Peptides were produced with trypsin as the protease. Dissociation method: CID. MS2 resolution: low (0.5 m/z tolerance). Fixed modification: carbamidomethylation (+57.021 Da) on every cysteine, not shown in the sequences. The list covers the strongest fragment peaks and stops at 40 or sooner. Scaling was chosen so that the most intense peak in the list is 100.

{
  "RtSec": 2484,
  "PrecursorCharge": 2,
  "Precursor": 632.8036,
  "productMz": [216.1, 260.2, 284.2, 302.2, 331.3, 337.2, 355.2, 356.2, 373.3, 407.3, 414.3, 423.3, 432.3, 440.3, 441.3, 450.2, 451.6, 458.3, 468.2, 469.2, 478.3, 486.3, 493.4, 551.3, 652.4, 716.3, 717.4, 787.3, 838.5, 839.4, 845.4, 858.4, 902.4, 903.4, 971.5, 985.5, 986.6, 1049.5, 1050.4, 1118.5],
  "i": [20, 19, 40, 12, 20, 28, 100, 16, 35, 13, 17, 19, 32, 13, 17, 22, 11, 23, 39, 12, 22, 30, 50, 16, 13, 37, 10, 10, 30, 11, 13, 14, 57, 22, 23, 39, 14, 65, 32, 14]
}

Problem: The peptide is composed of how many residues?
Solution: A total of 11 residues.

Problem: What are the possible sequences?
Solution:
  SQFGETHALM(+15.99)K (confident, 99%)

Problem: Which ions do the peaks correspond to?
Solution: 407.3 = y3 | 478.3 = y4 | 716.3 = y6 | 845.4 = y7 | 423.3 = y7++ | 902.4 = y8 | 1049.5 = y9 | 216.1 = b2 | 787.3 = b7 | 858.4 = b8 | 971.5 = b9 | 486.3 = b9++ | 1118.5 = b10 | 414.3 = y7-H2O++ | 717.4 = y6 M+1 | 903.4 = y8 M+1 | 1050.4 = y9 M+1

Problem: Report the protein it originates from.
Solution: Type I restriction enzyme endonuclease subunit (hsdR, Q6MH63, Bdellovibrio bacteriovorus), residues 449 to 459.